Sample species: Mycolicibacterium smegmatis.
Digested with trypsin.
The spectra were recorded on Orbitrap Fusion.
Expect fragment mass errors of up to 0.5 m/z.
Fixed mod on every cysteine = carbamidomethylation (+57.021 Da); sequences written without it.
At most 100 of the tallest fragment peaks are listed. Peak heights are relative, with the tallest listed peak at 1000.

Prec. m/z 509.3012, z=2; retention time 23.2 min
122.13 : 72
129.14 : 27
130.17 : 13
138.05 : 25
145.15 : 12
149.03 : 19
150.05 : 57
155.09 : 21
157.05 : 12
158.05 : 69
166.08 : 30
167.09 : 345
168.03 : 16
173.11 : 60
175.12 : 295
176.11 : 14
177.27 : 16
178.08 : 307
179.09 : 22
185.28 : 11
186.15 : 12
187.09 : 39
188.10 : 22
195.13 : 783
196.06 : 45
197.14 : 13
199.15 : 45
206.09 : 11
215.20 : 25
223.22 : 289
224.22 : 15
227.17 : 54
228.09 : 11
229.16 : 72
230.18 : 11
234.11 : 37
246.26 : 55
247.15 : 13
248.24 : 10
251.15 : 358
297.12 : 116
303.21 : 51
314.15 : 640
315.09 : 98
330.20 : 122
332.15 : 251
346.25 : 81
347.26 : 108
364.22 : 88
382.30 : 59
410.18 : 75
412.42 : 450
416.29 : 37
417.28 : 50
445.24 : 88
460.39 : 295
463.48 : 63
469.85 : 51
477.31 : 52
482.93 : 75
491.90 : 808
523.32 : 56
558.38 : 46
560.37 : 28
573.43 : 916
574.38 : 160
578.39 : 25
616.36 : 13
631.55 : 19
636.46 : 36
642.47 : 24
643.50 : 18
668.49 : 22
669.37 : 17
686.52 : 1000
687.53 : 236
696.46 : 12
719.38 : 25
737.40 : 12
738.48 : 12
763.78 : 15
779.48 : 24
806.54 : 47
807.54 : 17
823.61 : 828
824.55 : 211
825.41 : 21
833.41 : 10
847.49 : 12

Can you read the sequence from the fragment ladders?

With m/z 509.3012 and charge 2+, the precursor has a neutral mass of 1016.588 Da.

For the y series, read from the C-terminus and start from water plus a proton (19.018):
y1 175.12: +156.10 = R
y2 246.26: +71.14 = A
y3 347.26: +101.00 = T
y4 460.39: +113.13 = L/I
y5 573.43: +113.04 = L/I
y6 686.52: +113.09 = L/I
y7 823.61: +137.09 = H
Step from the final y ion to the whole peptide (MH+): 193.99 = a gap (could be G + H, or P + P, in either order)

b ions read from the N-terminal end; the starting point is a proton (1.007):
b2 195.13: +194.12 = a gap (could be G + H, or P + P, in either order)
b3 332.15: +137.02 = H
b4 445.24: +113.09 = L/I
b5 558.38: +113.14 = L/I

The steps fix <gap 194.12>HLLLTAR, where a mass stands for residues that they leave open. L stands for leucine or isoleucine, which have the same mass.

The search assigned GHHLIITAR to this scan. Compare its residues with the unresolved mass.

194.12 Da is GH, whose residues add up to 194.080.
The whole peptide comes to 1016.588 Da, against 1016.588 measured.

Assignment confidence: 99%
Peaks accounted for: a2 at 167.09; y1 at 175.12; b2 at 195.13; b4++ at 223.22; y2-NH3 at 229.16; y2 at 246.26; b3-H2O at 314.15; y3-NH3 at 330.20; b3 at 332.15; y3 at 347.26; y7++ at 412.42; a4 at 417.28; b4 at 445.24; y4 at 460.39; b5 at 558.38; y5 at 573.43; y5 isotope at 574.38; y6-H2O at 668.49; y6 at 686.52; y6 isotope at 687.53; y7-NH3 at 806.54; y7-NH3 isotope at 807.54; y7 at 823.61; y7 isotope at 824.55